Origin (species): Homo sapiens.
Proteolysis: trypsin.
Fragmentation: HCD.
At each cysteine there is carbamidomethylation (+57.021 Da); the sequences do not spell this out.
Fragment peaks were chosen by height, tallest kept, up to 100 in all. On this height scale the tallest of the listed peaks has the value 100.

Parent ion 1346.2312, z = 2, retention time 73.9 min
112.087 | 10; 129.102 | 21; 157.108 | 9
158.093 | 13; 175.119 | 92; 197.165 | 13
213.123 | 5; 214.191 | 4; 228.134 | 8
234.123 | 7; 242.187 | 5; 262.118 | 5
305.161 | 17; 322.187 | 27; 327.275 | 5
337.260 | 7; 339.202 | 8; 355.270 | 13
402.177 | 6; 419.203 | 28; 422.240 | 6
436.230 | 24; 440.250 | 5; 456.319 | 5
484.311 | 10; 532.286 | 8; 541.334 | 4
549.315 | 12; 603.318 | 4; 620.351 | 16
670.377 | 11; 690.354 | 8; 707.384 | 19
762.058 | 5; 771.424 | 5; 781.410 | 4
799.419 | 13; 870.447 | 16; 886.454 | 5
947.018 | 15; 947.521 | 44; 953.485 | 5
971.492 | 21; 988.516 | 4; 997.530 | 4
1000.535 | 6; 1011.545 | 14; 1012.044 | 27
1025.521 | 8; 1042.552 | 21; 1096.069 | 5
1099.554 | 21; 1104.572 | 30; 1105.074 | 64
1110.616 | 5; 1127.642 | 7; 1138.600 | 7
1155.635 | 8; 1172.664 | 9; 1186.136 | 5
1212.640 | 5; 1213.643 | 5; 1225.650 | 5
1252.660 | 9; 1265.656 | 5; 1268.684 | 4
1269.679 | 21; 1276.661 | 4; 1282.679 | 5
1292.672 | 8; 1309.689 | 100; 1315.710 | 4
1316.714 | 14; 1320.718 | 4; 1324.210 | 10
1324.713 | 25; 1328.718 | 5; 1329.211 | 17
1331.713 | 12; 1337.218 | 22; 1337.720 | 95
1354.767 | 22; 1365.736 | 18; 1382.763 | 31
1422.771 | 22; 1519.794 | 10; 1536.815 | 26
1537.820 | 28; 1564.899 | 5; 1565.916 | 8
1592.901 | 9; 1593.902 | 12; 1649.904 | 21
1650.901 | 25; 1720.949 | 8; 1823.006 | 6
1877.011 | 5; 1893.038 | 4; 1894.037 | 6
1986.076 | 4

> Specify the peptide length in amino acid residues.
Residues: 23.

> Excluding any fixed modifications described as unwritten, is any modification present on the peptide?
No, none.

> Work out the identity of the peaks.
y1 +R	175.119
y2 +F	322.187
y3 +N	436.230
y4 +L	549.315
y5 +A	620.351
y6 +S	707.384
y7 +Y	870.447
y8 +T	971.492
y9 +Q	1099.554
y10 +I	1212.640
y11 +P	1309.689
y12 +L	1422.771
y13 +N	1536.815
y14 +I	1649.904
y16 +SR	1893.038
y16^2	947.018
y17^2 +E	1011.545
y19^2 +GE	1104.572
b2 +KL	242.187
b3 +L	355.270
b4 +E	484.311
b5 +G	541.334
b6 +E	670.377
b7 +E	799.419
b8 +S	886.454
b9 +R	1042.552
b10 +I	1155.635
b11 +N	1269.679
b12 +L	1382.763
b14 +PI	1592.901
b15 +Q	1720.949
y1-H2O	157.108
y1-NH3	158.093
y2-NH3	305.161
y3-NH3	419.203
y4-NH3	532.286
y6-NH3	690.354
y8-H2O	953.485
y11-NH3	1292.672
y13-NH3	1519.794
y19-NH3^2	1096.069
b3-H2O	337.260
b7-H2O	781.410
b9-NH3	1025.521
b10-NH3	1138.600
b11-NH3	1252.660
b12-NH3	1365.736
a2	214.191
a3	327.275
a4	456.319
a7	771.424
a10	1127.642
a12	1354.767
a14	1564.899
p-H2O^2	1337.218
p-NH3^2	1337.720
internal-IN	228.134
internal-NF-CO	234.123
internal-NF	262.118
internal-PIQ	339.202
internal-PIQT	440.250
internal-PIQTY	603.318
imm(R-NH3)	112.087
y17^2 iso1	1012.044
y19^2 iso1	1105.074
y10 iso1	1213.643
y13 iso1	1537.820
b14 iso1	1593.902
y14 iso1	1650.901
y16 iso1	1894.037

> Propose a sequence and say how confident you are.
KLLEGEESRINLPIQTYSALNFR (99%)